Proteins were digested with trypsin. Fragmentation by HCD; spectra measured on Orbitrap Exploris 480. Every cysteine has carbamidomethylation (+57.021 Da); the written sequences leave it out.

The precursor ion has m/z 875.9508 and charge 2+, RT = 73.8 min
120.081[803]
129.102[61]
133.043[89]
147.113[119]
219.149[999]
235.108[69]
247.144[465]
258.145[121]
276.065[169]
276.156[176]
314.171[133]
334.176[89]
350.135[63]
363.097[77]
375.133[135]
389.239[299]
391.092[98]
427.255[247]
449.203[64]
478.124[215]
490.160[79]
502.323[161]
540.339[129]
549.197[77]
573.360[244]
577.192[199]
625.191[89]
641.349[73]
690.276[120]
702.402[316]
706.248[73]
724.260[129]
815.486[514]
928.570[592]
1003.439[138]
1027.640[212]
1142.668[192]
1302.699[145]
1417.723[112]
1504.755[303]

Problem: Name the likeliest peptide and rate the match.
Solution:
- VFSDCDVIIEAIIEK (0.99)

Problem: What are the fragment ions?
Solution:
y1: 147.113
y2: 276.156
y3: 389.239
y4: 502.323
y5: 573.360
y6: 702.402
y7: 815.486
y8: 928.570
y9: 1027.640
y10: 1142.668
y11: 1302.699
y12: 1417.723
y13: 1504.755
b2: 247.144
b3: 334.176
b4: 449.203
b6: 724.260
y1-18: 129.102
y2-18: 258.145
b6-18: 706.248
a2: 219.149
int. FS: 235.108
int. DC: 276.065
int. IEA: 314.171
int. FSD: 350.135
int. SDC: 363.097
int. CDV: 375.133
int. DCD: 391.092
int. IIEA: 427.255
int. SDCD: 478.124
int. DCDV: 490.160
Imm-F: 120.081
Imm-C(cam): 133.043

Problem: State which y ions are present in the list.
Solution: y1, y2, y3, y4, y5, y6, y7, y8, y9, y10, y11, y12 and y13.

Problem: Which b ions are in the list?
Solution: b2, b3, b4 and b6.